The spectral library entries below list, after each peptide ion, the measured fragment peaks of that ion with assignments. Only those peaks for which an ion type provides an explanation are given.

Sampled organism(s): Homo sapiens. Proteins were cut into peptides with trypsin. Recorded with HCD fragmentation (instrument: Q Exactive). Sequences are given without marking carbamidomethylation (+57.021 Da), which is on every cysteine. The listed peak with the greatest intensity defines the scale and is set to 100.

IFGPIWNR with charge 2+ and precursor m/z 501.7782
112.088 ... 2 "R-NH3 immonium"
120.081 ... 90 "F immonium"
127.087 ... 11 "internal GP-CO"
155.082 ... 19 "internal GP"
159.092 ... 11 "W immonium"
175.119 ... 20 "y1"
183.149 ... 15 "internal PI-CO"
211.144 ... 3 "internal PI"
233.165 ... 53 "a2"
261.160 ... 9 "b2"
268.165 ... 6 "internal GPI"
272.136 ... 4 "y2-NH3"
289.162 ... 7 "y2"
318.180 ... 3 "b3"
343.193 ... 10 "y5++"
371.705 ... 3 "y6++"
458.215 ... 8 "y3-NH3"
475.241 ... 33 "y3"
588.322 ... 19 "y4"
685.377 ... 20 "y5"
725.372 ... 7 "y6-NH3"
742.399 ... 100 "y6"
889.468 ... 41 "y7"
Chance of being right: 99%

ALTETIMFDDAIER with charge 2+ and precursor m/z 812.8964
120.081 ... 18 "F immonium"
157.133 ... 33 "a2"
175.119 ... 38 "y1"
185.128 ... 43 "b2"
187.143 ... 13 "internal LT-CO"
215.138 ... 19 "internal LT"
268.162 ... 29 "b3-H2O"
488.280 ... 40 "y4"
498.255 ... 20 "b5-H2O"
603.312 ... 29 "y5"
865.407 ... 60 "y7"
996.446 ... 100 "y8"
1109.518 ... 43 "y9"
1210.560 ... 47 "y10"
Chance of being right: 99%

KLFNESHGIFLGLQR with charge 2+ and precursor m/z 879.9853
110.071 ... 35 "H immonium"
120.081 ... 12 "F immonium"
175.118 ... 45 "y1"
371.241 ... 11 "b3-H2O"
389.251 ... 12 "b3"
473.280 ... 47 "y4"
685.857 ... 12 "y12++"
733.433 ... 59 "y6"
759.391 ... 69 "y13++"
815.935 ... 13 "y14++"
846.510 ... 10 "y7"
856.413 ... 11 "b7"
870.964 ... 31 "p-H2O++"
871.462 ... 42 "p-NH3++"
903.542 ... 100 "y8"
1040.591 ... 54 "y9"
1127.622 ... 76 "y10"
1256.648 ... 31 "y11"
1370.700 ... 35 "y12"
1517.776 ... 23 "y13"
Chance of being right: 99%

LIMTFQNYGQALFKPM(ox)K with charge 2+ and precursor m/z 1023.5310
101.071 ... 11 "Q immonium"
104.053 ... 12 "M immonium"
120.081 ... 28 "F immonium"
129.102 ... 26 "y1-H2O"
136.076 ... 7 "Y immonium"
147.112 ... 12 "y1"
199.180 ... 85 "a2"
205.100 ... 9 "internal MT-CO"
215.085 ... 10 "internal MT-H2O"
227.175 ... 81 "b2"
233.095 ... 19 "internal MT"
243.109 ... 8 "internal QN"
245.095 ... 19 "internal PM(ox)"
257.124 ... 10 "internal GQA"
276.134 ... 18 "internal FQ"
276.170 ... 14 "internal FK"
294.148 ... 8 "y2"
327.202 ... 41 "y3-CH4SO"
328.167 ... 10 "internal IMT-H2O"
346.179 ... 7 "internal IMT"
358.215 ... 13 "b3"
370.208 ... 8 "internal GQAL"
377.182 ... 8 "internal TFQ"
390.176 ... 7 "internal FQN"
391.200 ... 100 "y3"
441.253 ... 13 "b4-H2O"
455.297 ... 14 "y4-CH4SO"
459.263 ... 19 "b4"
519.296 ... 28 "y4"
588.318 ... 9 "b5-H2O"
602.369 ... 11 "y5-CH4SO"
666.362 ... 15 "y5"
779.445 ... 10 "y6"
794.394 ... 7 "y13++"
850.484 ... 12 "y7"
910.438 ... 10 "y15++"
971.570 ... 17 "y9-CH4SO"
1035.565 ... 24 "y9"
1198.625 ... 11 "y10"
1199.635 ... 13 "y10 isotope"
1248.678 ... 16 "y11-CH4SO"
1312.665 ... 20 "y11"
1376.736 ... 10 "y12-CH4SO"
1440.731 ... 12 "y12"
1587.779 ... 7 "y13"
Chance of being right: 99%